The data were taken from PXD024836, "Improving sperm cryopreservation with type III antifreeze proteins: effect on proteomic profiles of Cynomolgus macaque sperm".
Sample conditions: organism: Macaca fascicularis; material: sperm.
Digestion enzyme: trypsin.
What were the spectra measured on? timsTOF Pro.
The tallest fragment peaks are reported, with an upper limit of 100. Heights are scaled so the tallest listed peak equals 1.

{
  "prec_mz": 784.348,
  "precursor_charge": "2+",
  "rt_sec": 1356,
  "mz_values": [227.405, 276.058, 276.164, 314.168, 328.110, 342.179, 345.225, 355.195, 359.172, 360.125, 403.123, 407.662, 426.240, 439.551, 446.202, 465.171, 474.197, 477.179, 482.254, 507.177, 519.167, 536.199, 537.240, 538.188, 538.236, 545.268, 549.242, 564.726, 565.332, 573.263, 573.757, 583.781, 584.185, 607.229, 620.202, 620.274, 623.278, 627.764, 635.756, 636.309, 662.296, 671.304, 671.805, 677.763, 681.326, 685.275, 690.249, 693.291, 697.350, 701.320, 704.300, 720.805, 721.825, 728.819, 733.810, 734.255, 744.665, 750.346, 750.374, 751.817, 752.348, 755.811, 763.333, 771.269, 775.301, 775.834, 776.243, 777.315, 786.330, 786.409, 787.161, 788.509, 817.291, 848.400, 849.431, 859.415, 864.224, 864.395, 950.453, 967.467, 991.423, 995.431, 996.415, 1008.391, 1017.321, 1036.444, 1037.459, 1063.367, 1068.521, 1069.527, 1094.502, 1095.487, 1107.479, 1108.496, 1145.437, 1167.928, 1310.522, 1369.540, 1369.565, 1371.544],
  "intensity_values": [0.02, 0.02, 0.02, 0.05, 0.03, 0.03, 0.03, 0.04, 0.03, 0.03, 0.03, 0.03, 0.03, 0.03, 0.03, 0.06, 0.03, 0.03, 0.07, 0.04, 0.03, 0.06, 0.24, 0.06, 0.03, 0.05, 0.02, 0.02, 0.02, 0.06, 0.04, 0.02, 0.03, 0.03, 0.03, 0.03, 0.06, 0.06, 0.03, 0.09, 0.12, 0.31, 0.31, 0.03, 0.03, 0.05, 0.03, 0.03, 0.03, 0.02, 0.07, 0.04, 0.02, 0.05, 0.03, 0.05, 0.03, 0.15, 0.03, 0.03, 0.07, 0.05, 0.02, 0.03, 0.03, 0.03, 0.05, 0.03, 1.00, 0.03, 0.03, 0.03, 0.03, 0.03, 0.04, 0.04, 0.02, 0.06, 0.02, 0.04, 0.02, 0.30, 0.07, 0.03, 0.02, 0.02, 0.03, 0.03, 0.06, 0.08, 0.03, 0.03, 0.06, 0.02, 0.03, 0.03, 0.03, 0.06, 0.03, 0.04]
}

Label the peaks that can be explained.
276.164: y2, 537.240: y4, 636.309: y5, 750.346: y6, 864.395: y7, 995.431: y8, 1094.502: y9, 627.764: y10²⁺, 1369.565: y11, 685.275: y11²⁺, 314.168: b3, 474.197: b4, 573.263: b5, 704.300: b6, 446.202: a4, 545.268: a5, 775.834: precursor-NH3²⁺

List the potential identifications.
VVDC(+57.02)VMNNVTC(+57.02)TR
Assignment confidence: 99%
Alternatives: none

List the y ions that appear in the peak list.
y2, y4, y5, y6, y7, y8, y9, y10 and y11.

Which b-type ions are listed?
b3, b4, b5 and b6.